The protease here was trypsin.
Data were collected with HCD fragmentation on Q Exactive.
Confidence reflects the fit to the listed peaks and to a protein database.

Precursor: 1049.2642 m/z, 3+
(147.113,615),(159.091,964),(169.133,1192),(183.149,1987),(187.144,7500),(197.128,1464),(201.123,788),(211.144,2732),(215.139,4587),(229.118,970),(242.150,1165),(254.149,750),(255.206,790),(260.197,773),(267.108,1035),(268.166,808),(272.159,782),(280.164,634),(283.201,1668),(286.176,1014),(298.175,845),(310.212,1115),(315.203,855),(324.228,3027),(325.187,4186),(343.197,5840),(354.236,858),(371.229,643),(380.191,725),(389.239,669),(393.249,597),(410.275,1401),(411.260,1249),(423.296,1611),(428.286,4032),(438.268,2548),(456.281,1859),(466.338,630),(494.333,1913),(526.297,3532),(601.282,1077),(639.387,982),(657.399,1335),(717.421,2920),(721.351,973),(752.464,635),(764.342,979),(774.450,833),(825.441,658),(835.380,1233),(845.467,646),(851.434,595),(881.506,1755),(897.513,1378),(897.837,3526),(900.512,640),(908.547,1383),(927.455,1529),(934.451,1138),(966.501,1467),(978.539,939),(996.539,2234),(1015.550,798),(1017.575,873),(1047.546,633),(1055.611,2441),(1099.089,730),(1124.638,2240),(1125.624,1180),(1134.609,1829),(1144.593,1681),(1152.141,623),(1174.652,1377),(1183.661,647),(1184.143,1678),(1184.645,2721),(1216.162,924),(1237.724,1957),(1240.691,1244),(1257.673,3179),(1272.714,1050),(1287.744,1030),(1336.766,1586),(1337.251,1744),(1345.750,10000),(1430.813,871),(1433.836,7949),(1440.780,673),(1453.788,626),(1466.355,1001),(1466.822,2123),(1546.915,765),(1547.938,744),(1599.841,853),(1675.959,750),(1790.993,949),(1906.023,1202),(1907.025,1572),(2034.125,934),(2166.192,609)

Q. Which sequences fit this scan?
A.
1. TLAGLPLLVAYKDDEIPVLKDELIHELK, 99%

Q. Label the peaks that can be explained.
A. 1345.75 (y23++); 1433.84 (y12+); 187.14 (a2+); 343.20 (b4+); 215.14 (b2+); 325.19 (b4-H2O+); 428.29 (a5+); 526.30 (y4+); 324.23 (int(LPL)); 717.42 (y12++); 211.14 (int(LP)); 1184.65 (y20++ 13C); 438.27 (b5-H2O+); 1124.64 (y9+); 996.54 (y8+); 183.15 (int(LP-CO)); 1237.72 (y10+); 494.33 (int(PLLVA)); 456.28 (b5+); 1134.61 (y19++); 881.51 (y7+); 1337.25 (y23-NH3++); 1184.14 (y20++); 423.30 (int(PLLV)); 1336.77 (y11+); 1907.03 (y16+ 13C); 197.13 (b2-H2O+); 657.40 (int(PLLVAY)); 1240.69 (y21++); 1906.02 (y16+); 242.15 (int(LAG)); 310.21 (int(IPV)); 267.11 (int(HE)); 286.18 (b3+); 639.39 (y5+); 1790.99 (y15+); 978.54 (y8-H2O+); 2034.13 (y17+); 1017.58 (y17++); 1430.81 (y25++); 315.20 (a4+); 1599.84 (b15+); 268.17 (b3-H2O+); 260.20 (y2+); 1546.92 (y13+); 1675.96 (y14+); 1099.09 (y18++); 380.19 (int(IHE)); 389.24 (y3+); 371.23 (y3-H2O+); 752.46 (y6+); 1453.79 (b14-NH3+); 147.11 (y1+)

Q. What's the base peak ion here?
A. m/z 1345.750 = y23++; the last 23 residues (PLLVAYKDDEIPVLKDELIHELK), charge 2+.

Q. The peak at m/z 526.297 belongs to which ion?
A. The ion observed at m/z 526.297 is y4+. It represents the last 4 residues (HELK), charge 1+.

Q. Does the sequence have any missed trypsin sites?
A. 2, located after K12 and K20.